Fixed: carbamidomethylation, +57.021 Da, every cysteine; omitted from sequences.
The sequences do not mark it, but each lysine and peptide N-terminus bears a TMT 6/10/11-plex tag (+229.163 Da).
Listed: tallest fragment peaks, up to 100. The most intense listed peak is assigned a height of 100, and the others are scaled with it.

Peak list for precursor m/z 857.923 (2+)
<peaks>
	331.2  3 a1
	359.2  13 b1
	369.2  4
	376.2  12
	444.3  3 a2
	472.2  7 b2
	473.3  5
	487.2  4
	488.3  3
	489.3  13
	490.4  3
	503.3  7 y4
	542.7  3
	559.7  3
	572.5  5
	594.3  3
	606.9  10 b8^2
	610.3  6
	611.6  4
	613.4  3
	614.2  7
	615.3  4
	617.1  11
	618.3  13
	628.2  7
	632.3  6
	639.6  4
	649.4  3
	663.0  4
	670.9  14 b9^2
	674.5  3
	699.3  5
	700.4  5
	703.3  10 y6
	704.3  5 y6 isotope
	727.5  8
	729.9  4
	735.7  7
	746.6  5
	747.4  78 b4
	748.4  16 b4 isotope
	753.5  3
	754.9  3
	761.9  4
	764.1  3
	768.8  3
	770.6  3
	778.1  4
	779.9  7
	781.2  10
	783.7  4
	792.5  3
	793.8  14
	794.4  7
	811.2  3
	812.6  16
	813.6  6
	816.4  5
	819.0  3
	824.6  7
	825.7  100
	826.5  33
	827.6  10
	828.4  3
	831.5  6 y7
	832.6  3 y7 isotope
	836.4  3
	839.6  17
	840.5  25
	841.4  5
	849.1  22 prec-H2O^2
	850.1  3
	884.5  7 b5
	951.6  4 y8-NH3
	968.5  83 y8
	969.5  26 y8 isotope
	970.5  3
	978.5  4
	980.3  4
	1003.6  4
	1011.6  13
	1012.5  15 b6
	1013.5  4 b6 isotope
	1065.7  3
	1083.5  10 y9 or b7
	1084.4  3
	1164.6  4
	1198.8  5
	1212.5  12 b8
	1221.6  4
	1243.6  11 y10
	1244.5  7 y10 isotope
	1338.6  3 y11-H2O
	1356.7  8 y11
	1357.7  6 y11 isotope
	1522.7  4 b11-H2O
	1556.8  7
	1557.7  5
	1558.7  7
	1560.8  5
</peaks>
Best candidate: EICDHQAEQLSR 99%
Mods: only the fixed ones
Monoisotopic mass: 1713.8307 Da
Share of listed intensity explained: 42%
Bond coverage: 7 of 11
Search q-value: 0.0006
Protein match: Cytospin-B (SPECC1, Q5M775)
Protein positions: 631-642
Taxon: Homo sapiens
Observed mass: 1713.831 Da
Order taken from the database: C3-D4, A7-E8, L10-R12

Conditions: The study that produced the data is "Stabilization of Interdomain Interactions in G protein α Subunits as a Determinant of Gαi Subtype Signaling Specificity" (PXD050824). Taxonomy: Homo sapiens. Peptides were generated by digestion with trypsin. The spectra come from Orbitrap Fusion, and fragmentation was by CID. Fragments were measured at unit resolution, so match them within 0.5 m/z.